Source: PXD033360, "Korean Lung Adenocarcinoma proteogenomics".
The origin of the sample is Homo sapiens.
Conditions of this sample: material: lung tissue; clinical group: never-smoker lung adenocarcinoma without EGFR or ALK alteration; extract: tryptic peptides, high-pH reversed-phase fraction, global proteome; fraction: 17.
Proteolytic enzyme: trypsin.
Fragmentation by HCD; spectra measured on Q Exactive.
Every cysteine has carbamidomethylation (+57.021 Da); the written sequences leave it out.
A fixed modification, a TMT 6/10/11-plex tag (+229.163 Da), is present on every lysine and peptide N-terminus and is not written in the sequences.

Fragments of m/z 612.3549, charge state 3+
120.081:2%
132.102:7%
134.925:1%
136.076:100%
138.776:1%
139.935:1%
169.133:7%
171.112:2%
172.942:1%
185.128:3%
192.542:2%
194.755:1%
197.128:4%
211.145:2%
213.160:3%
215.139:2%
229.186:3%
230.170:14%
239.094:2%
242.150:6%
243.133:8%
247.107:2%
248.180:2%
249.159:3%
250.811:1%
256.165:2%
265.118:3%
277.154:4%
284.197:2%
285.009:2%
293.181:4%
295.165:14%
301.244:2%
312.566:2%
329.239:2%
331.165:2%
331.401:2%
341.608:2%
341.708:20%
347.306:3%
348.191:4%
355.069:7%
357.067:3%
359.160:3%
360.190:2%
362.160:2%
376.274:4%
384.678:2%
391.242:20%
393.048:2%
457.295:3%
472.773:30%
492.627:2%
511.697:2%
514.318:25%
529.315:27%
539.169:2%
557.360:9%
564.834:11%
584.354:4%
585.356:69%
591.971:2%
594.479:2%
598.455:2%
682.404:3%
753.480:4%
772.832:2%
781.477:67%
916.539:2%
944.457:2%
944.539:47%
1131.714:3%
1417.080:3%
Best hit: VGAGAPVYLAAVLEYL - 99%
PTMs: only the fixed ones; Chemical formula: C85[13C]4H140N17[15N]O23; Calculated mass: 1834.0443 Da; Precursor error: -0.8 ppm; Matched intensity: 68%; Termini: one end was not made by the enzyme
Annotation: 132.10 (y1), 295.17 (y2), 329.24 (b1), 457.30 (b3), 514.32 (b4), 585.36 (b5), 682.40 (b6), 781.48 (b7), 944.54 (b8), 277.15 (y2-H2O), 301.24 (a1), 557.36 (a5), 753.48 (a7), 916.54 (a8), 169.13 (int PV-CO), 171.11 (int AV), 185.13 (int LA), 197.13 (int PV), 213.16 (int VL), 215.14 (int LE-CO), 242.15 (int AAV), 243.13 (int LE), 256.17 (int LAA), 284.20 (int AVL), 348.19 (int YLA), 360.19 (int PVY), 136.08 (immonium Y), 230.17 (whole tag)